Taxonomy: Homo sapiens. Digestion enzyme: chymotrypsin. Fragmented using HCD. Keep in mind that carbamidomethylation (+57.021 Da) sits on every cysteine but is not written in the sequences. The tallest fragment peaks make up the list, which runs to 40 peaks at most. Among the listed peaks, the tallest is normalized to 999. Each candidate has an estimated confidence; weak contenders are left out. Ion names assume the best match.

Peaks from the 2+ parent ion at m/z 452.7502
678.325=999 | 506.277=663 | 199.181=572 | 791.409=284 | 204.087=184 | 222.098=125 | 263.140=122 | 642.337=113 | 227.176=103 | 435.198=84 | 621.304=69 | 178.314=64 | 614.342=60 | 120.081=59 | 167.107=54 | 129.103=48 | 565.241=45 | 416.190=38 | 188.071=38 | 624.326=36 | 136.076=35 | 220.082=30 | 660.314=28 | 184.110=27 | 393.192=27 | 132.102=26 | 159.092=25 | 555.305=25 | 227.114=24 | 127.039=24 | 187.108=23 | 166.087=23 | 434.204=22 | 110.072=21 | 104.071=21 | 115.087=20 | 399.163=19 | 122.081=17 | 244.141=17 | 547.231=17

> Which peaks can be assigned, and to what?
y1 = 132.102; y2 = 263.140; y4 = 506.277; y5 = 621.304; y6 = 678.325; y7 = 791.409; b2 = 227.176; y6-H2O = 660.314; a2 = 199.181; int SR = 244.141; int GDSR = 416.190

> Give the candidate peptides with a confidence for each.
LLGDSRML
Assignment confidence: high

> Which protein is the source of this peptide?
Cholesteryl ester transfer protein (CETP, P11597), residues 271 to 278.

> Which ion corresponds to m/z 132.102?
You are looking at y1 at m/z 132.102, which corresponds to the last residue (L), charge 1+.

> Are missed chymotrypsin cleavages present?
2 found, after L1 and L2.

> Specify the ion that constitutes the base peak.
m/z 678.325 represents y6, namely the last 6 residues (GDSRML), charge 1+.